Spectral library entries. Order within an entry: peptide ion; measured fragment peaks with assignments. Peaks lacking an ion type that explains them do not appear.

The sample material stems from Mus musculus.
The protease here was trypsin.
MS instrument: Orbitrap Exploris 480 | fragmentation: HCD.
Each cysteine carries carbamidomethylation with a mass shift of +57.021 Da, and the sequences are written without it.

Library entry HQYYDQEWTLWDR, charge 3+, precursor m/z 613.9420
<peaks>
productMz 110.071 | i 43 | annotation immonium H
productMz 136.076 | i 49 | annotation immonium Y
productMz 159.092 | i 100 | annotation immonium W
productMz 175.120 | i 37 | annotation y1
productMz 187.144 | i 20 | annotation int(TL-28)
productMz 197.128 | i 9 | annotation int(TL-18)
productMz 215.139 | i 9 | annotation int(TL)
productMz 244.093 | i 7 | annotation int(DQ)
productMz 266.124 | i 30 | annotation b2
productMz 273.122 | i 6 | annotation y2-17
productMz 279.099 | i 6 | annotation int(YD)
productMz 290.147 | i 9 | annotation y2
productMz 411.175 | i 7 | annotation b3-18
productMz 429.187 | i 18 | annotation b3
productMz 430.212 | i 8 | annotation y6-17^2
productMz 476.226 | i 57 | annotation y3
productMz 589.311 | i 51 | annotation y4
productMz 592.250 | i 20 | annotation b4
productMz 690.358 | i 100 | annotation y5
productMz 707.274 | i 29 | annotation b5
productMz 835.341 | i 23 | annotation b6
productMz 876.436 | i 47 | annotation y6
productMz 936.392 | i 10 | annotation a7
productMz 964.377 | i 48 | annotation b7
productMz 1005.492 | i 11 | annotation y7
</peaks>
Match probability: 99%

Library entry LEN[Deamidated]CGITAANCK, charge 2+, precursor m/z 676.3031
<peaks>
productMz 129.102 | i 12 | annotation y1-18
productMz 133.043 | i 9 | annotation immonium C(cam)
productMz 147.112 | i 12 | annotation y1
productMz 215.139 | i 83 | annotation a2
productMz 243.133 | i 58 | annotation b2
productMz 248.071 | i 19 | annotation int(N[Deamidated]C-28)
productMz 275.080 | i 5 | annotation int(NC)
productMz 276.064 | i 14 | annotation int(N[Deamidated]C)
productMz 307.145 | i 19 | annotation y2
productMz 333.086 | i 18 | annotation int(N[Deamidated]CG)
productMz 358.165 | i 7 | annotation b3
productMz 387.096 | i 9 | annotation int(EN[Deamidated]C-18)
productMz 404.159 | i 5 | annotation y3-17
productMz 405.109 | i 4 | annotation int(EN[Deamidated]C)
productMz 421.189 | i 23 | annotation y3
productMz 475.197 | i 8 | annotation y4-17
productMz 489.207 | i 5 | annotation y9-17^2
productMz 492.225 | i 33 | annotation y4
productMz 518.194 | i 4 | annotation b4
productMz 546.239 | i 7 | annotation y5-17
productMz 555.239 | i 12 | annotation y10^2
productMz 563.262 | i 40 | annotation y5
productMz 619.765 | i 8 | annotation y11^2
productMz 664.309 | i 100 | annotation y6
productMz 667.301 | i 15 | annotation prec-18^2
productMz 777.390 | i 14 | annotation y7
productMz 817.390 | i 7 | annotation y8-17
productMz 834.414 | i 100 | annotation y8
productMz 977.410 | i 5 | annotation y9-17
productMz 994.445 | i 15 | annotation y9
productMz 1092.450 | i 8 | annotation y10-17
productMz 1109.474 | i 93 | annotation y10
productMz 1238.528 | i 8 | annotation y11
</peaks>
Match probability: 99%